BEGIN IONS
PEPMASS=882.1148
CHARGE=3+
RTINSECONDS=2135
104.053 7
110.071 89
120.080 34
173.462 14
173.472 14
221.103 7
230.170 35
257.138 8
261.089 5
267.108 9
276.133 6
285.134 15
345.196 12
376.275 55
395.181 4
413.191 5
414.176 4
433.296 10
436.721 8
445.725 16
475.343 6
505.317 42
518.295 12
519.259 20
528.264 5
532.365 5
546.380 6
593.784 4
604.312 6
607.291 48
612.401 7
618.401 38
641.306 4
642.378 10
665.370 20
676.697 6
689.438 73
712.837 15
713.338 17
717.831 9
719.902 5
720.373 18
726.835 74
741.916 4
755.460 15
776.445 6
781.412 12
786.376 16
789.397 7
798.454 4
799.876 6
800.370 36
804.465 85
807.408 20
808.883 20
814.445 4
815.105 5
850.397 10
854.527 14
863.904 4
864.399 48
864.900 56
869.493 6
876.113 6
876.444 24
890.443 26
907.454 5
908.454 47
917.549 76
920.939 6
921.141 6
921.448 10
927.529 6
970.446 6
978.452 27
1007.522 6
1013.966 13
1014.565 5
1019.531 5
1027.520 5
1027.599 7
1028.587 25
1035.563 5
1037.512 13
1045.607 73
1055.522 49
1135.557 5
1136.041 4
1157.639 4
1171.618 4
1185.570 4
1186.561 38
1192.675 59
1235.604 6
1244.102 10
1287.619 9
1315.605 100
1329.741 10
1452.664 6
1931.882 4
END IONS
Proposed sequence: [TMT6plex]-DFDLSTFMEHFQLDALEK[TMT6plex] [99%]
Formula: C115[13C]8H184N24[15N]2O36S; Explained intensity: 78%; Bond coverage: 16 of 17; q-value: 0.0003; Protein's organism: Chaetomium thermophilum; Measured neutral mass: 2643.323 Da; Residues the ladder does not order: F2-D3
Ions assigned:
104.053: immonium M
110.071: immonium H
120.080: immonium F
230.170: whole tag
257.138: internal HF-CO
261.089: internal ME
267.108: internal EH
276.133: internal FQ
285.134: internal HF
345.196: b1
376.275: y1
413.191: internal HFQ
414.176: internal EHF
505.317: y2
607.291: b3
618.401: y3
665.370: y9++
689.438: y4
717.831: b10-H2O++
720.373: b4
726.835: b10++
789.397: b5-H2O
800.370: b11++
804.465: y5
807.408: b5
864.399: b12++
864.900: b12++ isotope
876.113: precursor-H2O+++
876.444: precursor-NH3+++
890.443: b6-H2O
908.454: b6
917.549: y6
920.939: b13++
921.448: b13++ isotope
978.452: b14++
1013.966: b15++
1019.531: y15++
1027.599: y7-H2O
1028.587: y7-NH3
1037.512: b7-H2O
1045.607: y7
1055.522: b7
1186.561: b8
1192.675: y8
1287.619: a9
1315.605: b9
1329.741: y9
1452.664: b10

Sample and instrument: In terms of species, the sample is from Thermochaetoides thermophila. Conditions of this sample: strain: CGMCC 3.17990; material: mycelium; medium: CCM medium; time: 3 days growth; temperature: 30, 50 and 55 °C mixed in one TMT set; fraction: 4. Digestion of the proteins employed trypsin. Acquired on Q Exactive Plus with HCD.